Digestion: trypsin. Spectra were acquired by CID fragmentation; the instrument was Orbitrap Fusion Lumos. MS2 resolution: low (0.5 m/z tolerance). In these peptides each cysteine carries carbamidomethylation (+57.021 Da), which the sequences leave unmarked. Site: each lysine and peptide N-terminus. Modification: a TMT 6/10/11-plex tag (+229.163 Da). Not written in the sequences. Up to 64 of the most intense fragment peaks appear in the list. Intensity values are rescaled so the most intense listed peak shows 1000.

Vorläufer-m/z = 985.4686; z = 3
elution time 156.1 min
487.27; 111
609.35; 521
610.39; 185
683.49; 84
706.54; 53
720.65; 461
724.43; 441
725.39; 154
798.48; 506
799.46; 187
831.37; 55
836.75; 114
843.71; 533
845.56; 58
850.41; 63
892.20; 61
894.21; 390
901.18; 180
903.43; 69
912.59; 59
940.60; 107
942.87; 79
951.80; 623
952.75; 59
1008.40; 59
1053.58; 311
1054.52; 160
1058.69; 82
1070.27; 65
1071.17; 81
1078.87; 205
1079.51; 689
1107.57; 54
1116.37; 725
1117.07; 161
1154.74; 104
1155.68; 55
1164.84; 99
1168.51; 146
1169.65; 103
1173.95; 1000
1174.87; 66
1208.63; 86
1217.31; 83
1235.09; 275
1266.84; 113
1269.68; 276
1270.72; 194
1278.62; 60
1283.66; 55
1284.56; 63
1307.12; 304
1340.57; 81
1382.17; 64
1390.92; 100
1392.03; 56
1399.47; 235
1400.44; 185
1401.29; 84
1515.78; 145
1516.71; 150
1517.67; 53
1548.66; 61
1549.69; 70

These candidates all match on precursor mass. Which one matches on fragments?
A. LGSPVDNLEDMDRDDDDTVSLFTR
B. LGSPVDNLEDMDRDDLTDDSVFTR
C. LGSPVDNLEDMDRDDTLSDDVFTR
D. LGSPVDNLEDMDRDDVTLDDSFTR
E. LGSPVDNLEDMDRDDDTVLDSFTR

Answer: B

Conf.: very high
Assigned peaks: 487.27 is b3, 609.35 is y5, 610.39 is y5 isotope, 683.49 is b5, 720.65 is y12²⁺, 724.43 is y6, 725.39 is y6 isotope, 798.48 is b6, 799.46 is b6 isotope, 836.75 is b13²⁺, 843.71 is y14²⁺, 894.21 is b14²⁺, 901.18 is y15²⁺, 912.59 is b7, 940.60 is y8, 951.80 is b15²⁺, 1053.58 is y9, 1054.52 is y9 isotope, 1058.69 is b17²⁺, 1078.87 is y18²⁺, 1116.37 is b18²⁺, 1154.74 is b9, 1155.68 is b9 isotope, 1168.51 is y10, 1169.65 is y10 isotope, 1173.95 is b19²⁺, 1217.31 is b20²⁺, 1266.84 is b21²⁺, 1269.68 is b10, 1270.72 is b10 isotope, 1283.66 is y11, 1340.57 is b22²⁺, 1390.92 is b23²⁺, 1515.78 is b12, 1516.71 is b12 isotope